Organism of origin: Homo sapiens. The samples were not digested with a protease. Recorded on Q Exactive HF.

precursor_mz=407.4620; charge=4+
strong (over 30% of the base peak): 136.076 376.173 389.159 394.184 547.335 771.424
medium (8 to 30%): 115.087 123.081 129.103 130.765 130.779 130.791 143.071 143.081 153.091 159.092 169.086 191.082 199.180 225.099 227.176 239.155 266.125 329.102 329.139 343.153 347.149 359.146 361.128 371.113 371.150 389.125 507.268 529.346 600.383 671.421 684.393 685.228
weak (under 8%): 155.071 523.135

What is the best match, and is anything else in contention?
HQQLYWSHPRKF
Match probability: 0.99

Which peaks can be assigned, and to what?
136.076: Imm-Y, 159.092: Imm-W, 225.099: internal-SH, 266.125: b2, 376.173: b3-H2O, 394.184: b3, 507.268: b4, 547.335: y4, 684.393: y5, 771.424: y6